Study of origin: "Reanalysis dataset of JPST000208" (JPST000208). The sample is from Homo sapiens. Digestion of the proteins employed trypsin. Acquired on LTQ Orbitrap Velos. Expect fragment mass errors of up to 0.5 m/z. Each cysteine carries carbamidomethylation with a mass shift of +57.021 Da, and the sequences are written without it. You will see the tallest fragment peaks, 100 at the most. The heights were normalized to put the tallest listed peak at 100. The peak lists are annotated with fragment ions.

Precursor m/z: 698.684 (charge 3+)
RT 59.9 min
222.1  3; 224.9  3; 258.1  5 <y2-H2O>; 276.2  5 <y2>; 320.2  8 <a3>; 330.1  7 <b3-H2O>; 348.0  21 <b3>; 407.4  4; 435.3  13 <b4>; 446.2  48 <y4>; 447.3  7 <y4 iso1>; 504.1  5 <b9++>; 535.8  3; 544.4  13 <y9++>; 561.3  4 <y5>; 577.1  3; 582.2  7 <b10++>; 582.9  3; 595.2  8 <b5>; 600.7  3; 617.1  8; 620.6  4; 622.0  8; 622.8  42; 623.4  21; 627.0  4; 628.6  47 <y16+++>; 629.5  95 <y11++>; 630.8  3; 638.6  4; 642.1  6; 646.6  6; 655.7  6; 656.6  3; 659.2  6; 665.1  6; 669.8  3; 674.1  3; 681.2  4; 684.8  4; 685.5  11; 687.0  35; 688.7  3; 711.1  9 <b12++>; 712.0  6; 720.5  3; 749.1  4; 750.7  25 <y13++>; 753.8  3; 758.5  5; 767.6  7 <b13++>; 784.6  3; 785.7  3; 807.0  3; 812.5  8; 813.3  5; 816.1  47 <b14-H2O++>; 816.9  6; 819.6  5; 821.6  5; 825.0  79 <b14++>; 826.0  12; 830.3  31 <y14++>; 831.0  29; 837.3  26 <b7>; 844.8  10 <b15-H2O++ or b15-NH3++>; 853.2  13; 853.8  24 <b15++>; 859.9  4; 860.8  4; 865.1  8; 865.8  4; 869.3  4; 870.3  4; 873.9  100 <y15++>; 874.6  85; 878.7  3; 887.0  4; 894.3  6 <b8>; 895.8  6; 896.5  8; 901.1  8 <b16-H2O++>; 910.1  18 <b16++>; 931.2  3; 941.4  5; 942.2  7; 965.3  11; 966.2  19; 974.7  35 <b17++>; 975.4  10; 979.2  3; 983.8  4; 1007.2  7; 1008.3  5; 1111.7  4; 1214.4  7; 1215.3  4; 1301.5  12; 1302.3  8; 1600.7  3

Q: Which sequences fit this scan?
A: (-17.03)-QVHSCLEGLREQLDGLEK
Reliability: 99%

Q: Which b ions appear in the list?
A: b3, b4, b5, b7, b8, b9, b10, b12, b13, b14, b15, b16 and b17.

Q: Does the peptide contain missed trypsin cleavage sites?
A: Cleavage did not occur after R10; the total is 1.